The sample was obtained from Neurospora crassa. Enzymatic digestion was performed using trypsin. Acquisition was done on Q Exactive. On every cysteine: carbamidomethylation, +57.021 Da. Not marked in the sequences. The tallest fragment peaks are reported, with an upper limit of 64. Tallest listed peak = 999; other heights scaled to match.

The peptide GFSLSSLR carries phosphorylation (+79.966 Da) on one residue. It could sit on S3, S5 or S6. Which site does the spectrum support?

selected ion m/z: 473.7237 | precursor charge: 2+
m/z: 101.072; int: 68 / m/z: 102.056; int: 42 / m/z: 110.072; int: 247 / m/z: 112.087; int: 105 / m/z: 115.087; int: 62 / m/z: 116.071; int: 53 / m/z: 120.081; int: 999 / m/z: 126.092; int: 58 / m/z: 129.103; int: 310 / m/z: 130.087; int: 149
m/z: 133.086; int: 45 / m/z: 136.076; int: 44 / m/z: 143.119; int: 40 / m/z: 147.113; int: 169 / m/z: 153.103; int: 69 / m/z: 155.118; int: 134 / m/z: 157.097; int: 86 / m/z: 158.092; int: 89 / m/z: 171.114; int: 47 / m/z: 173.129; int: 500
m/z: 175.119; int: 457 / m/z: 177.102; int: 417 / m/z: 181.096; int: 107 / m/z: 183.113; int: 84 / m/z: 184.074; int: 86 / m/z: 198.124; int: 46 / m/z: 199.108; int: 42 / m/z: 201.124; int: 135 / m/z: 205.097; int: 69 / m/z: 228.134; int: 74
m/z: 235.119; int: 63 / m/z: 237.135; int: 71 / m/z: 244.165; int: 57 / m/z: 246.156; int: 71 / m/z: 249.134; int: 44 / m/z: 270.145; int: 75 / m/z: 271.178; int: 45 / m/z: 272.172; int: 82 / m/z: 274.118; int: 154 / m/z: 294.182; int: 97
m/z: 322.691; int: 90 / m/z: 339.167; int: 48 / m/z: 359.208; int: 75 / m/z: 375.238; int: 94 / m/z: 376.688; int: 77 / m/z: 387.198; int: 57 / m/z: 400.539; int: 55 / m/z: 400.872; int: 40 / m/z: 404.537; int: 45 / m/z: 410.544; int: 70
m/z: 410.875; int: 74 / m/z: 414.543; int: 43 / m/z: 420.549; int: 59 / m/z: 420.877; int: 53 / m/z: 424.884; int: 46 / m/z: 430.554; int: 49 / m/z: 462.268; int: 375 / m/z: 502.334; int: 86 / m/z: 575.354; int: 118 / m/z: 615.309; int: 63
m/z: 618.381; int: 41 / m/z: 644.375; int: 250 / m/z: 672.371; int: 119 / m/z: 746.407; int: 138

y4 at 462.268 and y5 at 575.354 can be matched with the modification on S3, but not with it on S5. The assignment to S3 agrees with y3 at 375.238, y4 at 462.268 and y5 at 575.354, while the assignment to S6 does not. The site is S3: GFS(ph)LSSLR.

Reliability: 0.99
Fragment ions: 175.119 [y1], 375.238 [y3], 462.268 [y4], 575.354 [y5], 205.097 [b2], 158.092 [y1-NH3], 271.178 [y2-NH3], 644.375 [y6-H3PO4], 322.691 [y6-H3PO4^2+], 274.118 [b3-H3PO4], 387.198 [b4-H3PO4], 177.102 [a2], 173.129 [int. LS-CO], 183.113 [int. LS-H2O], 201.124 [int. LS], 112.087 [imm(R-NH3)], 120.081 [imm(F)]